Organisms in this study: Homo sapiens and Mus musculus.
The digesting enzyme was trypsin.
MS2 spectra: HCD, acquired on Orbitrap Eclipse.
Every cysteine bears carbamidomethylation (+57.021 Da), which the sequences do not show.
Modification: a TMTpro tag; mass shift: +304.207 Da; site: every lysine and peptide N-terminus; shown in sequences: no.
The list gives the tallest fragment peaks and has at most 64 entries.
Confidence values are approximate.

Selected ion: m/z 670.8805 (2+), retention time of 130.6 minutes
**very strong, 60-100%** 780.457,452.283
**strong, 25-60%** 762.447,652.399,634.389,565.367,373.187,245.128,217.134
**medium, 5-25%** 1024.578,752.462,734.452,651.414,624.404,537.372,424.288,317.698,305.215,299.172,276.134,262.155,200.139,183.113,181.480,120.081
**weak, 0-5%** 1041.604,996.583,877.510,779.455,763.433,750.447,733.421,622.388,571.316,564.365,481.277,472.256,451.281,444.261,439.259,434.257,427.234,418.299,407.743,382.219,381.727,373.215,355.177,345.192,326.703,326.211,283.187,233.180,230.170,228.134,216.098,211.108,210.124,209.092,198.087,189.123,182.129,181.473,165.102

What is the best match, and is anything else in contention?
FLSQPFQVA [99%]

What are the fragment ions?
mz,ion
189.12,y2
452.28,b1
565.37,b2
652.40,b3
780.46,b4
877.51,b5
1024.58,b6
299.17,y3-H2O
634.39,b3-H2O
762.45,b4-H2O
763.43,b4-NH3
424.29,a1
537.37,a2
624.40,a3
752.46,a4
996.58,a6
198.09,internal-SQ-H2O
200.14,internal-QV-CO
216.10,internal-SQ
217.13,internal-PF-CO
228.13,internal-QV
245.13,internal-PF
276.13,internal-FQ
373.19,internal-QPF
472.26,internal-PFQV
120.08,immonium F
305.22,cleaved tag

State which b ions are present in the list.
b1, b2, b3, b4, b5 and b6.

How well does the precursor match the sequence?
Calculated m/z: 670.8803; error: +0.3 ppm.

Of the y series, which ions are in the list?
y2.